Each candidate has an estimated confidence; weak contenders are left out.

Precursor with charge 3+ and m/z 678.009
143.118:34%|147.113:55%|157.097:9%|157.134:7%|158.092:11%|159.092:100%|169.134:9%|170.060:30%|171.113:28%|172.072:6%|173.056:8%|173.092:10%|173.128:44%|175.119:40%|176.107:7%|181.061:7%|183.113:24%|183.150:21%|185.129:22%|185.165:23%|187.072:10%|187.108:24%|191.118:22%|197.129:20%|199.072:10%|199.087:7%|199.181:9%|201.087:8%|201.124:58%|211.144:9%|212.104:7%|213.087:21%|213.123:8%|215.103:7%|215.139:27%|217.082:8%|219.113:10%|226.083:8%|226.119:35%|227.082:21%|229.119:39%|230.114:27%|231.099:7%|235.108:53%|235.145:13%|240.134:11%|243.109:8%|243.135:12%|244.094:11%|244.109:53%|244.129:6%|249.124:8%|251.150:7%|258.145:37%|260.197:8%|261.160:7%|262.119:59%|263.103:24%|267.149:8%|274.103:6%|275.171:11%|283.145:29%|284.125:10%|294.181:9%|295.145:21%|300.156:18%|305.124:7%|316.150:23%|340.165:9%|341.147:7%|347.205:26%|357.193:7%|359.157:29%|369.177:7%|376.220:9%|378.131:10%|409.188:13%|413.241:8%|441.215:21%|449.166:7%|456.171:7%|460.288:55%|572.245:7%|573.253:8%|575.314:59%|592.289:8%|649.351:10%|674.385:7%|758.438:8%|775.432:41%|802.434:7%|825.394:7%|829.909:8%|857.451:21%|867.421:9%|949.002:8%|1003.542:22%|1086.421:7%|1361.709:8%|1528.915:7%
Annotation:
y1-NH3: 158.09
y1: 175.12
b2-H2O: 244.11
b2: 262.12
int TVD: 316.15
y3: 347.21
int DDK: 359.16
b3: 409.19
y4: 460.29
y5: 575.31
y6: 674.39
y7: 775.43
y9: 1003.54
Top hit: (+43.01)-AFFYVDDKDLTVDITAR (probable, 85%)
Mods: carbamylation on the N-terminus | Explained intensity: 24% | Precursor neutral mass: 2031.005 Da | Order taken from the database: A1-F2, Y4-K8, D9-L10, T15-A16

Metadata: Proteins were subjected to digestion with trypsin. These are HCD spectra acquired on Q Exactive.